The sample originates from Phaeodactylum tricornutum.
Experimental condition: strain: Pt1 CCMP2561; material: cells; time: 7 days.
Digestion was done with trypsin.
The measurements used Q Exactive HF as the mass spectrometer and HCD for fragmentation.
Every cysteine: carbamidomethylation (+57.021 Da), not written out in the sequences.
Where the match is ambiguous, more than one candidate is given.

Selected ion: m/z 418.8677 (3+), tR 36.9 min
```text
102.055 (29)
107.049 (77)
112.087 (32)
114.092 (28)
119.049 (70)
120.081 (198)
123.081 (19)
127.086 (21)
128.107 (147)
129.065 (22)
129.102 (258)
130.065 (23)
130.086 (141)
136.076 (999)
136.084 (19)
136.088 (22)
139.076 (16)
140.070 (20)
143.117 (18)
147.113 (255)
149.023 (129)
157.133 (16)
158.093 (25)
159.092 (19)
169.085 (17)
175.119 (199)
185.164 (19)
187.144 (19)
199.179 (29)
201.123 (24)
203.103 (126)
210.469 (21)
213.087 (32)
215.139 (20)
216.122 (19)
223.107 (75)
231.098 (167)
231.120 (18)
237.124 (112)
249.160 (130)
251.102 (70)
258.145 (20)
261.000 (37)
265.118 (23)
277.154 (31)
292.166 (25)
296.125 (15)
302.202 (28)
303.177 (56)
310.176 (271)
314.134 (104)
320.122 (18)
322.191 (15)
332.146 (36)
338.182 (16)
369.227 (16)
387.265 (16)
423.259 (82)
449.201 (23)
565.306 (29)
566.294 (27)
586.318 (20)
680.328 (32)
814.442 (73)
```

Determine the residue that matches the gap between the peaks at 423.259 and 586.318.
A residue mass of 163.063, that of tyrosine (Y), matches the observed gap of 163.059.

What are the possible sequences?
TETYSSYIYK (confidence 99%)

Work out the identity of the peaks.
147.11 -> y1, 310.18 -> y2, 423.26 -> y3, 586.32 -> y4, 231.10 -> b2, 332.15 -> b3, 129.10 -> y1-H2O, 130.09 -> y1-NH3, 292.17 -> y2-H2O, 213.09 -> b2-H2O, 314.13 -> b3-H2O, 203.10 -> a2, 223.11 -> int YS-CO, 237.12 -> int TY-CO, 249.16 -> int YI-CO, 251.10 -> int YS, 265.12 -> int TY, 277.15 -> int YI, 102.06 -> immonium E, 136.08 -> immonium Y

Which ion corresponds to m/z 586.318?
The ion y4 gives the peak at m/z 586.318; it corresponds to the last 4 residues (YIYK), charge 1+.

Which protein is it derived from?
Histone H2B (PTTT1_LOCUS53514, A0A8J9X8R4), residues 26 to 35.

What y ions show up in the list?
y1, y2, y3 and y4.